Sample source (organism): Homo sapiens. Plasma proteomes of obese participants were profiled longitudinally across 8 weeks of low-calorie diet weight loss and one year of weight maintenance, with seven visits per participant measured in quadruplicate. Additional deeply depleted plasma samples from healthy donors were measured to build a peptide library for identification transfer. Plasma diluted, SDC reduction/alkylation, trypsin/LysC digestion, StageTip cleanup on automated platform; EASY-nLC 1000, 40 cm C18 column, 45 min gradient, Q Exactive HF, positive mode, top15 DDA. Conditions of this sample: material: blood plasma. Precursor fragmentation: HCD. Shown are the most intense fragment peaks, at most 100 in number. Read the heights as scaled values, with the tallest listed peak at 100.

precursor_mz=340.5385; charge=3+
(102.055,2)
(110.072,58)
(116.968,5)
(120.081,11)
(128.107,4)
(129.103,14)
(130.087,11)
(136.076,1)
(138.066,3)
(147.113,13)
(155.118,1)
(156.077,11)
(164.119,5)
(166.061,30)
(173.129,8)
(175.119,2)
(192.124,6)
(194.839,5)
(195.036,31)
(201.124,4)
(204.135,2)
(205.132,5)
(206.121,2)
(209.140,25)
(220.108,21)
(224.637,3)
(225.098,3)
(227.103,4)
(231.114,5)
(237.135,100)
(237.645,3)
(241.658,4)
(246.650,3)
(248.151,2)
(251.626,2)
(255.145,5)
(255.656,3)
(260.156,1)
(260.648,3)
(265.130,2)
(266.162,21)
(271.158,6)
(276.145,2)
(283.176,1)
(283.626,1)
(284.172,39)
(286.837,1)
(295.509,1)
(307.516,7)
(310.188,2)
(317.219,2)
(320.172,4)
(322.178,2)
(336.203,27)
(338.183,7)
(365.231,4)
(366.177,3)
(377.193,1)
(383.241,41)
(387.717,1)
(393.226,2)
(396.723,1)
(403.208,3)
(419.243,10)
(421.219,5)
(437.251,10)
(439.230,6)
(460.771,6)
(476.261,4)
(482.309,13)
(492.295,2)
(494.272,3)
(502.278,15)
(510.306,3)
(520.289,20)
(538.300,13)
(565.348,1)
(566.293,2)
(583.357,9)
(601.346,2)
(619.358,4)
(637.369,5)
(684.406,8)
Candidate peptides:
1) VHVTTVVHK, probability 0.99
Formula: C46H78N14O12 | Calculated monoisotopic mass: 1018.5924 Da | Backbone bonds with an ion: 8 of 8 | Source protein: Complement C5 (C5, P01031) | Protein positions: 1359-1367 | Organism: Homo sapiens | Order taken from the database: none
Matched peaks:
y1	147.113
y2	284.172
y3	383.241
y3^2+	192.124
y4	482.309
y4^2+	241.658
y5	583.357
y6	684.406
y8^2+	460.771
y8^3+	307.516
b2	237.135
b3	336.203
b4	437.251
b5	538.300
b6	637.369
y1-H2O	129.103
y1-NH3	130.087
y2-H2O	266.162
y3-H2O	365.231
y5-H2O	565.348
y5-H2O^2+	283.176
b4-H2O	419.243
b5-H2O	520.289
b5-H2O^2+	260.648
b6-H2O	619.358
a2	209.140
precursor^2+	510.306
int. VT-CO	173.129
int. VT	201.124
int. HVT-H2O	320.172
int. HVT	338.183
int. HVTT	439.230
imm(H)	110.072